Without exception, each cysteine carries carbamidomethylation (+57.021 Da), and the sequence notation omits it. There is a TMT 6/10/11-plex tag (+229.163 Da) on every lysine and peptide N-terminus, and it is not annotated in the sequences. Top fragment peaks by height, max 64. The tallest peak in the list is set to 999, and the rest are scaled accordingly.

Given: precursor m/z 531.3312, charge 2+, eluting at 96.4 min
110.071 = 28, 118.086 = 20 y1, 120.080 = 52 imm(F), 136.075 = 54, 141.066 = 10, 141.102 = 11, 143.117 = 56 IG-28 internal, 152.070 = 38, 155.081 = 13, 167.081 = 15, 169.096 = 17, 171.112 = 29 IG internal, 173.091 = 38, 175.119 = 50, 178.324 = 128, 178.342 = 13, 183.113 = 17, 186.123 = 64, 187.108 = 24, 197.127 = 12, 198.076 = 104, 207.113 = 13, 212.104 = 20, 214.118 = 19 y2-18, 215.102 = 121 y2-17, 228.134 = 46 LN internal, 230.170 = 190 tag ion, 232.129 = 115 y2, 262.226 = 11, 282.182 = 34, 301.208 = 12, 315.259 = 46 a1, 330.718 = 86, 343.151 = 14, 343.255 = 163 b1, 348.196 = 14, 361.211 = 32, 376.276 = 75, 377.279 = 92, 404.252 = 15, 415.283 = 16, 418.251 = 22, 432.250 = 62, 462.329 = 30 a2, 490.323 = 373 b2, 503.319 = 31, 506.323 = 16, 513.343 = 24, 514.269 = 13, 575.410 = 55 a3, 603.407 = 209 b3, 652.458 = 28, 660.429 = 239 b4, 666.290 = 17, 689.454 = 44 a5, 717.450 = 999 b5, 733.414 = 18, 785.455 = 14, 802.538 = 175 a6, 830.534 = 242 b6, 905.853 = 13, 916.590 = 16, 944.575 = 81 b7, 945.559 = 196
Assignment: LFIGGLNV, near certain
Formula: C48[13C]4H85N10[15N]O12
Calculated mass: 1060.6484 Da
From protein: Heterogeneous nuclear ribonucleoprotein A0 (HNRNPA0, Q13151)
Position in protein: 9-16
Organism: Homo sapiens
Observed mass: 1060.648 Da
Specificity: one end was not made by the enzyme

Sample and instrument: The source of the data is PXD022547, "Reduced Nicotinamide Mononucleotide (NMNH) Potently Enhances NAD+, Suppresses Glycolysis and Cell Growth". The sample derives from Homo sapiens. The sample: material: cultured cells. The protease used was trypsin. Acquired on Orbitrap Fusion Lumos with HCD.